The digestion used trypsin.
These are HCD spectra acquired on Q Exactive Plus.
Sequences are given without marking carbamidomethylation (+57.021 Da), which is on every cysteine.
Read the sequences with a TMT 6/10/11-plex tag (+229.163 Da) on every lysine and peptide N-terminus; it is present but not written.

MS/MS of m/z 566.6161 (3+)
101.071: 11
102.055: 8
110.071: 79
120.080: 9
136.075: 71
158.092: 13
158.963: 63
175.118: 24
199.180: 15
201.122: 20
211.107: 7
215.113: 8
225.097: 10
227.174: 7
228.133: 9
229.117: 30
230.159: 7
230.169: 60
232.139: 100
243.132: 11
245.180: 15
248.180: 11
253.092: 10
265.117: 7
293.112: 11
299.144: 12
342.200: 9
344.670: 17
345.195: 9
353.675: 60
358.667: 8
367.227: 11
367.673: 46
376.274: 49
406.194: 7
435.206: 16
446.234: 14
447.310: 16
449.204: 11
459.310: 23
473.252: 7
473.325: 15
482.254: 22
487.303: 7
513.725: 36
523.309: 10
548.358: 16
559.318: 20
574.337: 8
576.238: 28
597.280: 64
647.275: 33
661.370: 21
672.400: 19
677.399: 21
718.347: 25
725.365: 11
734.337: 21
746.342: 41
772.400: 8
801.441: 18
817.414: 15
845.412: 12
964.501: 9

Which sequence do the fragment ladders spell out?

The precursor at m/z 566.6161 with charge 3+ has a neutral mass of 1696.826 Da.

Reading from the C-terminal end, the y series starts at water plus a proton (19.018):
y1 175.118: +156.100 = R
y2 232.139: +57.021 = G
y4 446.234: +214.095 = maybe D + V; order not shown
y5 559.318: +113.084 = L/I
y6 672.400: +113.082 = L/I
y7 801.441: +129.041 = E
y8 964.501: +163.060 = Y
Final y -> MH+: 733.33 = an unread stretch

b ladder from the N-terminus, baseline proton = 1.007:
b1 367.227: +366.220 = H with the terminal +229.16
b2 482.254: +115.027 = D
b3 597.280: +115.026 = D
b4 734.337: +137.057 = H

That gives HDDHYELL(214.095 Da)GR; these steps do not settle the rest. L stands for leucine or isoleucine, which have the same mass.

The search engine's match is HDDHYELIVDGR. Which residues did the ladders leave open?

214.095 = VD (calculated 214.095)
Whole peptide: calculated 1696.837 Da, measured 1696.826.

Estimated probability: 99%
Identified fragments:
mz,ion
102.06,Imm-E
110.07,Imm-H
136.08,Imm-Y
158.09,y_1-NH3
175.12,y_1
199.18,internal-LI-CO
215.11,y_2-NH3
225.10,internal-DH-CO
227.17,internal-LI
230.17,tag ion
232.14,y_2
243.13,internal-EL
253.09,internal-DH
265.12,internal-YE-CO
293.11,internal-YE
299.14,b_3(2+)
358.67,b_4-H2O(2+)
367.23,b_1
367.67,b_4(2+)
406.19,internal-YEL
446.23,y_4
449.20,b_5(2+)
482.25,b_2
513.73,b_6(2+)
559.32,y_5
597.28,b_3
672.40,y_6
734.34,b_4
801.44,y_7
964.50,y_8